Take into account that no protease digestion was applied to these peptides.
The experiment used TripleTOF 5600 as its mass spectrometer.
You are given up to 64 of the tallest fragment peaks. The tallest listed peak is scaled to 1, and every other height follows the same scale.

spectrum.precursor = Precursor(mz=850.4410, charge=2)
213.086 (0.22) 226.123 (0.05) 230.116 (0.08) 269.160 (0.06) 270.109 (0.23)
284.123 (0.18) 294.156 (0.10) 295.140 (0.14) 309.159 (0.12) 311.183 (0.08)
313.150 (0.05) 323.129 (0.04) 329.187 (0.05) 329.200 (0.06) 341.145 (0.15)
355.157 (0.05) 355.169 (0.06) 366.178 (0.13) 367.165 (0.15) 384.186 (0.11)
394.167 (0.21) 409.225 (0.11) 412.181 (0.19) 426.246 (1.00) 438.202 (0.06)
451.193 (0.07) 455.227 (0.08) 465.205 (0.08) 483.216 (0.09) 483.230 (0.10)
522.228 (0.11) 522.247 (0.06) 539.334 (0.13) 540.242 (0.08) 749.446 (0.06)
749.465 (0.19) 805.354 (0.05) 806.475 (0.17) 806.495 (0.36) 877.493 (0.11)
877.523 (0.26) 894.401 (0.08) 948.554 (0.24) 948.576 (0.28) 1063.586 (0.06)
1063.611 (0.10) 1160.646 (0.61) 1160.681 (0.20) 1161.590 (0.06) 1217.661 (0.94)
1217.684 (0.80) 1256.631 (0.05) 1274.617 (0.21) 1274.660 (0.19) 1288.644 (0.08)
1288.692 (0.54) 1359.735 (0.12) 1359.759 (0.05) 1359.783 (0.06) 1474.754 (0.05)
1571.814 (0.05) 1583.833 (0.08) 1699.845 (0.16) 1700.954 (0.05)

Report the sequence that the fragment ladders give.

Precursor at m/z 850.4410 and 2+, hence neutral mass 1698.867 Da.

y-ion series, C-terminus onward, starting at 19.018 (water plus a proton):
y? 329.187: +310.169 = a gap of unknown composition
y? 426.246: +97.059 = P
y? 539.334: +113.088 = L/I
y? 749.465: +210.131 = possibly L/I + P (order not shown)
y? 806.495: +57.030 = G
y? 877.523: +71.028 = A
y? 948.554: +71.031 = A
y? 1063.586: +115.032 = D
y? 1160.646: +97.060 = P
y? 1217.661: +57.015 = G
y? 1288.692: +71.031 = A
y? 1359.735: +71.043 = A
y? 1474.754: +115.019 = D
y? 1571.814: +97.060 = P
Whole peptide (MH+) minus the last y ion: 128.06 = possibly Q, or A + G (order not shown)

b ions, from the N-terminus, starting at a proton (1.007):
b? 226.123: +225.116 = possibly P + Q (order not shown)
b? 341.145: +115.022 = D
b? 412.181: +71.036 = A
b? 483.216: +71.035 = A
b? 540.242: +57.026 = G
b? 894.401: +354.159 = a gap of unknown composition

So far the sequence reads {128.06}PDAAGPDAAG{210.131}LP{310.169}, with masses in place of the unread parts. L is written for L/I.

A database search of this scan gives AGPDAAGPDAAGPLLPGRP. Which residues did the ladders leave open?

- AG: calculated 128.059, observed 128.06
- PL: calculated 210.137, observed 210.131
- GRP: calculated 310.175, observed 310.169
The peptide's calculated mass is 1698.869 Da.

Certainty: firm
Fragment matches: y4 at 426.246, y13 at 1217.661, y12 at 1160.646, y14 at 1288.692, y8 at 806.495, y9 at 877.523, y10 at 948.554, internal GPD at 270.109, internal PD at 213.086, b15 at 1274.617, b5-H2O at 394.167, y7 at 749.465, b5 at 412.181, internal PDA at 284.123, b4 at 341.145, y5 at 539.334, y15 at 1359.735, a5 at 384.186, b7-H2O at 522.228, y4-NH3 at 409.225, b6 at 483.216, b6-H2O at 465.205, b11 at 894.401, y3-H2O at 311.183, b7 at 540.242, a6 at 455.227, y11 at 1063.586, y3 at 329.187, b15-H2O at 1256.631, a4 at 313.150, y16 at 1474.754, y17 at 1571.814, b10-H2O at 805.354, b3 at 226.123, b4-H2O at 323.129